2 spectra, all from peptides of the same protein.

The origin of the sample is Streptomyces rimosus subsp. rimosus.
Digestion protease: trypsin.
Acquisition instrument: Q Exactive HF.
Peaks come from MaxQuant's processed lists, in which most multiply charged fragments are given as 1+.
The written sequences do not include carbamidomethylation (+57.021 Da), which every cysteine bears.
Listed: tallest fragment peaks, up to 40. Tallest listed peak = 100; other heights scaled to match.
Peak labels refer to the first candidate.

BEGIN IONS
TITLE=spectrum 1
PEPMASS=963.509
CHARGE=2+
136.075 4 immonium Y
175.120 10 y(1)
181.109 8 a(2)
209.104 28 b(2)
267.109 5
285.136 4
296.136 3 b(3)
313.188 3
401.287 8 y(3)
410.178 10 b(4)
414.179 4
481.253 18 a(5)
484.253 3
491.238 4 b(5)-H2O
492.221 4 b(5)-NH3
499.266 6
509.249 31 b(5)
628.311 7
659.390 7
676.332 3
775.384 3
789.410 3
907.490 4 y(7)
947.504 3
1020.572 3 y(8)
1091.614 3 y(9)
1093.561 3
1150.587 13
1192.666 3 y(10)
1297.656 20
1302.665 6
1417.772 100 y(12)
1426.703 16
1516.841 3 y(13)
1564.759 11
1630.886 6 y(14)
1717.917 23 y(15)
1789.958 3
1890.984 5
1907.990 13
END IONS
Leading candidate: HASNVPQTALYVEDLLR, 99%

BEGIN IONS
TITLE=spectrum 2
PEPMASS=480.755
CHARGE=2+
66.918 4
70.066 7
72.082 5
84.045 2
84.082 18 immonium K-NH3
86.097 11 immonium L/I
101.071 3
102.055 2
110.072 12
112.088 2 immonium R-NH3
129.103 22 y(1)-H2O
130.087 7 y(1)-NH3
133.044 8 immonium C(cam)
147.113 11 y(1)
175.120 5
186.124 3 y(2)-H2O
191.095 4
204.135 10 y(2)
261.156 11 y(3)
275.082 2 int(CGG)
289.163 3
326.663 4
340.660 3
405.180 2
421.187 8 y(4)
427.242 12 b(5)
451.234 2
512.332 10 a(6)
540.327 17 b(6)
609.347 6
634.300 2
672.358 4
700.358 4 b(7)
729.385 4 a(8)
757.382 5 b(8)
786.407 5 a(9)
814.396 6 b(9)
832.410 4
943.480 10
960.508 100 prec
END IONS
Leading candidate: RGAAALCGGK, 99%

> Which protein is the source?
Succinate-semialdehyde dehydrogenase (NADP(+)) 1 (gabD1, A0ABY3YVQ3).

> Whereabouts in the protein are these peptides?
HASNVPQTALYVEDLLR (161-177), RGAAALCGGK (329-338).

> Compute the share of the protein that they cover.
Out of 463 residues, 27; that is 6%.